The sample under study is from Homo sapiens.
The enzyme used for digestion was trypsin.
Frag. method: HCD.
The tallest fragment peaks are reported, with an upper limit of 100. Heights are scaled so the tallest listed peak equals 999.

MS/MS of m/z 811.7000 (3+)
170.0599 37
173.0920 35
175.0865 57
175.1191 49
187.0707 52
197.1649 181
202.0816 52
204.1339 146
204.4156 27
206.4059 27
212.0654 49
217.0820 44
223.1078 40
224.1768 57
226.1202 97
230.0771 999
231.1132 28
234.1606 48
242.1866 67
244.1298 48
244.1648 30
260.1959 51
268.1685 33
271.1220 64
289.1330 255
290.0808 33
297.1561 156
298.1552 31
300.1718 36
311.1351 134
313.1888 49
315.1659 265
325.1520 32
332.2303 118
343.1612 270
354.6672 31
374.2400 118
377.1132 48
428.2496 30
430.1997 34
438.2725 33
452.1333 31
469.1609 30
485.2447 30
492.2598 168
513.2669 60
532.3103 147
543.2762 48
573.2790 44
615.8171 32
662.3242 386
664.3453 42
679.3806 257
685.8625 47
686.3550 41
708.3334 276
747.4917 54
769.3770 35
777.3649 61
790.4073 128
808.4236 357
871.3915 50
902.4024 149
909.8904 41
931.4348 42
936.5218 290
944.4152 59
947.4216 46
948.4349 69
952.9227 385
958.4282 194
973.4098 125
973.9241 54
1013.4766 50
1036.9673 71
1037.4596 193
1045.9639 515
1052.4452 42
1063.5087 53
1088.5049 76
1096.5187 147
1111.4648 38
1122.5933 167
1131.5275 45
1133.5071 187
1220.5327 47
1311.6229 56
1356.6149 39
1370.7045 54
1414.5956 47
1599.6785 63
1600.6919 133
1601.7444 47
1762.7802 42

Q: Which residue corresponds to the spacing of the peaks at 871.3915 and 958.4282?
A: Difference 87.0367, in line with serine (S) (residue mass 87.0320).

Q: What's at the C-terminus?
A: Lysine (K)

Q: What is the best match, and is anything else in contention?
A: (+43.01)-DAIWTERPFNSDSYSEC(+57.02)KGK, probability 99%

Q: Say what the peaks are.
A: 202.0816 (a2), 204.1339 (y2), 212.0654 (b2-H2O), 217.0820 (int. SE), 230.0771 (b2), 289.1330 (int. C(+57.02)K), 290.0808 (int. EC(+57.02)), 300.1718 (int. IW), 315.1659 (a3), 325.1520 (b3-H2O), 332.2303 (y3), 343.1612 (b3), 354.6672 (y6++), 377.1132 (int. SEC(+57.02)), 492.2598 (y4), 573.2790 (int. WTER), 708.3334 (y6), 871.3915 (y7), 902.4024 (y15++), 944.4152 (y16-NH3++), 952.9227 (y16++), 958.4282 (y8), 1036.9673 (y17-H2O++), 1037.4596 (y17-NH3++), 1045.9639 (y17++)

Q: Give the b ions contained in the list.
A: b2 and b3.